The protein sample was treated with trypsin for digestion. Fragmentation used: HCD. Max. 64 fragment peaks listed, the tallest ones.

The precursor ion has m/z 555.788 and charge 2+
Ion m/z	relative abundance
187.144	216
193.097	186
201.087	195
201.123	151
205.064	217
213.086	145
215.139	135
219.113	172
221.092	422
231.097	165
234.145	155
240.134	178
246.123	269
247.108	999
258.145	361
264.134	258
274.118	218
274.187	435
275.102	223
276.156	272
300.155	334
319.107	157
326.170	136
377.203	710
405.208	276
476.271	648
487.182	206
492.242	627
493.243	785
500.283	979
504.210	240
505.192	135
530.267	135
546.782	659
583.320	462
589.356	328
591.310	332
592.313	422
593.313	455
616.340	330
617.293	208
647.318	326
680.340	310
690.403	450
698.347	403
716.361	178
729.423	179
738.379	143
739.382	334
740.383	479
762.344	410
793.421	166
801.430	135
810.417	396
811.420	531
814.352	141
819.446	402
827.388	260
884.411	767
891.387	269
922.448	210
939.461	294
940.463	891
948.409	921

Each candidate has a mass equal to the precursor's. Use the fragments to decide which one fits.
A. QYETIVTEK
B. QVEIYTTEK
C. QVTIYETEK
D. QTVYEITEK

A = QYETIVTEK.

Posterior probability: 99%
Labelled peaks: 377.203 = y3, 546.782 = precursor-H2O(2+), 476.271 = y4, 690.403 = y6, 819.446 = y7, 258.145 = y2-H2O, 589.356 = y5, 276.156 = y2, 264.134 = a2, 504.210 = b4-H2O, 275.102 = b2-NH3, 274.118 = b2-H2O, 617.293 = b5-H2O, 716.361 = b6-H2O, 801.430 = y7-H2O, 505.192 = b4-NH3
Looks chimeric with: YGEDM(ox)PEVR, 2+, precursor 556.24. Ions: 221.092 = b2, 274.187 = y2, 500.283 = y4, 647.318 = y5, 762.344 = y6, 891.387 = y7, 948.409 = y8